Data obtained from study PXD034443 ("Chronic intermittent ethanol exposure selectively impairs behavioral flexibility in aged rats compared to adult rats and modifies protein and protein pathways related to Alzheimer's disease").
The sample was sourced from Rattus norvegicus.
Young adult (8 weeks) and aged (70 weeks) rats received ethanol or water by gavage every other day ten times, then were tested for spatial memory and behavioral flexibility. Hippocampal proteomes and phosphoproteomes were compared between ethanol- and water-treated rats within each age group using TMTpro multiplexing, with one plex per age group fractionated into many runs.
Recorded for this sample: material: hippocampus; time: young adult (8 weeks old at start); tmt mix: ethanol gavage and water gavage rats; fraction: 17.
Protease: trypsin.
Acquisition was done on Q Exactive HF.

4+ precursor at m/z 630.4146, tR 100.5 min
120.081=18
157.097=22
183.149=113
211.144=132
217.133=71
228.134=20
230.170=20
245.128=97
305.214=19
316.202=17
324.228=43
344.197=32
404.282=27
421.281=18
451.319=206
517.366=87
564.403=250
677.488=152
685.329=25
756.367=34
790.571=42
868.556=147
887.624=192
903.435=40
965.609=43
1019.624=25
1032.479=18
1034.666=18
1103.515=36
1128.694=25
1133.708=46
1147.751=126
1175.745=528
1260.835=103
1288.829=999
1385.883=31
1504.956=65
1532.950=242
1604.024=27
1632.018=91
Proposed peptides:
1) (tmtpro)-MK(tmtpro)PPLIPFVPLILK(tmtpro), probability 99%
Elemental formula: C105[13C]21H211N19[15N]6O24S | Calculated mass: 2517.6306 Da | Precursor mass error: -0.5 ppm | Bonds covered: 11 of 13 | Organism: Rattus norvegicus | Neutral mass: 2517.629 Da | Residues the ladder does not order: M1-K2, P4-L5
Peak labels: 451.319 y1, 564.403 y2, 677.488 y3, 790.571 y4, 887.624 y5, 868.556 b2, 965.609 b3, 1175.745 b5, 1288.829 b6, 1385.883 b7, 1532.950 b8, 1632.018 b9, 1034.666 b13(2+), 1147.751 a5, 1260.835 a6, 1504.956 a8, 1604.024 a9, 183.149 internal PL-CO, 211.144 internal PL, 217.133 internal PF-CO, 245.128 internal PF, 324.228 internal PLI, 344.197 internal PFV, 421.281 internal PPLI, 120.081 immonium F, 305.214 cleaved tag